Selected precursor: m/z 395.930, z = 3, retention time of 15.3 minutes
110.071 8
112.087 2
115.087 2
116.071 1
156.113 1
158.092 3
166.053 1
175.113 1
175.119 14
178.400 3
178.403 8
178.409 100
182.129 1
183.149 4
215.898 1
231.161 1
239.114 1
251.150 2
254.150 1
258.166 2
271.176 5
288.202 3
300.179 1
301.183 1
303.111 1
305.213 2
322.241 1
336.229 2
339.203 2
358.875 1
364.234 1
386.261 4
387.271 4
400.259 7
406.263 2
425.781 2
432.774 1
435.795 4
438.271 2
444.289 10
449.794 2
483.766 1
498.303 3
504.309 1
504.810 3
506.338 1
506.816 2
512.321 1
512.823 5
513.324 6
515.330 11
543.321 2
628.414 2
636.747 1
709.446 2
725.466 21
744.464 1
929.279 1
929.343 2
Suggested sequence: (tmtpro)-RPLQVLR (confidence 0.99)
Modifications: a TMTpro tag on the N-terminus; Molecular formula: C47[13C]7H97N15[15N]2O12; Explained intensity: 31%; Cleavages seen: 6 of 6; Measured neutral mass: 1184.768 Da; Stretches of unproven order: none
Ion assignments:
110.071 8 ?
112.087 2 R-NH3 immonium
115.087 2 ?
116.071 1 ?
156.113 1 ?
158.092 3 y1-NH3
166.053 1 ?
175.113 1 ?
175.119 14 y1
178.400 3 ?
178.403 8 ?
178.409 100 ?
182.129 1 ?
183.149 4 ?
215.898 1 ?
231.161 1 b1(2+)
239.114 1 ?
251.150 2 ?
254.150 1 ?
258.166 2 y4(2+)
271.176 5 y2-NH3
288.202 3 y2
300.179 1 ?
301.183 1 ?
303.111 1 ?
305.213 2 intact tag
322.241 1 ?
336.229 2 b3(2+)
339.203 2 internal-PLQ
358.875 1 ?
364.234 1 ?
386.261 4 ?
387.271 4 y3
400.259 7 b4(2+)
406.263 2 ?
425.781 2 ?
432.774 1 ?
435.795 4 ?
438.271 2 internal-PLQV
444.289 10 ?
449.794 2 b5(2+)
483.766 1 ?
498.303 3 y4-NH3
504.309 1 ?
504.810 3 ?
506.338 1 b6(2+)
506.816 2 ?
512.321 1 ?
512.823 5 ?
513.324 6 ?
515.330 11 y4
543.321 2 ?
628.414 2 y5
636.747 1 ?
709.446 2 ?
725.466 21 y6
744.464 1 ?
929.279 1 ?
929.343 2 ?

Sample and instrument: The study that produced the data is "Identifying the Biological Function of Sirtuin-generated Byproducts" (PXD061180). The sample is from Homo sapiens. Sample details: strain: HCT116; material: cell lysate; extract: soluble fraction after 48-58 °C heat gradient; multiplexed treatments: water control, O-acetyl-ADP-ribose, ADP-ribose, nicotinamide, NAD, AMP (1 mM each). enzyme=trypsin. The measurements used Orbitrap Fusion Lumos as the mass spectrometer and HCD for fragmentation.